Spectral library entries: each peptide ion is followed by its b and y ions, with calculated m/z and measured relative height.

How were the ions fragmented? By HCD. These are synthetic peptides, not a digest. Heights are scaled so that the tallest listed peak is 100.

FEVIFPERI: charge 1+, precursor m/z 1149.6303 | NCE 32
277.118 52 b2
288.203 26 y2
376.187 100 b3
489.271 36 b4
514.298 24 y4
661.367 24 y5
873.519 77 y7
1018.536 22 b8

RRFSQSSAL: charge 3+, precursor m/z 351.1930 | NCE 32
132.102 93 y1
157.108 4 b2²⁺
203.139 8 y2
230.643 3 b3²⁺
274.159 22 b4²⁺
313.210 4 b2
338.188 30 b5²⁺
381.704 55 b6²⁺
425.220 100 b7²⁺
460.278 4 b3
460.738 10 b8²⁺
547.310 12 b4
675.369 7 b5
762.401 12 b6
849.433 9 b7

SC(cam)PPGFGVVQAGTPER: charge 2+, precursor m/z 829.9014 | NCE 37
175.119 34 y1
248.070 14 b2
401.214 10 y3
559.283 19 y5
630.321 19 y6
657.844 25 y13²⁺
706.370 100 y14²⁺
758.379 29 y7
857.448 41 y8
956.516 8 y9
1013.537 32 y10
1160.606 11 y11
1217.627 25 y12
1314.680 53 y13
1411.733 18 y14

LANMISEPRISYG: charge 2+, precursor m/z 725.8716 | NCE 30
185.128 12 b2
239.103 4 y2
299.171 50 b3
430.212 20 b4
543.296 3 b5
595.320 2 y5
692.373 58 y6
821.415 13 y7
908.447 100 y8
1021.531 48 y9
1152.572 14 y10
1212.641 2 b11
1266.615 9 y11
1337.652 4 y12

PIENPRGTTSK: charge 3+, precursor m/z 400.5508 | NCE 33
147.113 68 y1
211.144 45 b2
234.145 30 y2
373.711 20 y7²⁺
430.733 43 y8²⁺
495.254 100 y9²⁺
551.796 92 y10²⁺
746.416 33 y7
860.458 33 y8
989.501 18 y9

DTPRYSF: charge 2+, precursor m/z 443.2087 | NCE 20
166.086 10 y1
217.082 35 b2
253.118 3 y2
335.171 56 y5²⁺
360.669 1 b6²⁺
385.695 2 y6²⁺
416.182 1 y3
470.236 1 b4
572.283 2 y4
633.299 2 b5
669.336 100 y5
720.331 8 b6

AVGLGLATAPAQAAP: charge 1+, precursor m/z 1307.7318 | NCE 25
554.293 100 y6
582.361 15 b7
625.330 29 y7
683.409 15 b8
754.446 57 b9
851.499 10 b10
922.536 11 b11
1050.594 24 b12
1121.631 37 b13
1137.626 10 y13
1192.668 65 b14